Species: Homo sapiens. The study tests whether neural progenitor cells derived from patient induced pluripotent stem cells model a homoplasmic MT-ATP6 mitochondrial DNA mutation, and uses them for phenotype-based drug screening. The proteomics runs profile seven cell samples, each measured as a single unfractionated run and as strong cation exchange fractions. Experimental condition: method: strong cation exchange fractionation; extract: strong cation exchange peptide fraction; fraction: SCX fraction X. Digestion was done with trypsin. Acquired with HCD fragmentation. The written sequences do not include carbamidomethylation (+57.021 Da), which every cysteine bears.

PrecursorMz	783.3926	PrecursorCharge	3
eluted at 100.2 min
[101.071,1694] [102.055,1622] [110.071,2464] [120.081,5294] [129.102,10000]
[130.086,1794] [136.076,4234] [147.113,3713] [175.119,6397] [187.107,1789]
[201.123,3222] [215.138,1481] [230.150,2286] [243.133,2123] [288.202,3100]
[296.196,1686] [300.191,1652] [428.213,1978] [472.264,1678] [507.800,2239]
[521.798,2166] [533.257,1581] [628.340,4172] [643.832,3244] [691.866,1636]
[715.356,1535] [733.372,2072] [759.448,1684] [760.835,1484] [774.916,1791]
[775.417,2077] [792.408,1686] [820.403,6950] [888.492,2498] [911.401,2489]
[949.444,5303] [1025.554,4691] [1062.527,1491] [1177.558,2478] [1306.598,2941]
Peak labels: imm Q = 101.071 | imm E = 102.055 | y1-H2O = 129.102 | y1-NH3 = 130.086 | y1 = 147.113 | int(SL) = 201.123 | int(LE-CO) = 215.138 | b2 = 230.150 | int(LE) = 243.133 | b8 2+ = 472.264 | b9 2+ = 521.798 | y4 = 533.257 | b11 2+ = 643.832 | b12-NH3 2+ = 691.866 | y6-H2O = 715.356 | y6 = 733.372 | y7 = 820.403 | y8 = 949.444 | b9-NH3 = 1025.554 | y9 = 1062.527 | y10 = 1177.558 | y11 = 1306.598
Peptide call: TKSKLEQQVEDLESSLEQEK
Reliability: very likely
Runners-up: none found
Modified residues: none; Calculated mass: 2347.1755 Da; Precursor error: -8.3 ppm; Backbone bonds with an ion: 10 of 19; Taxon: Homo sapiens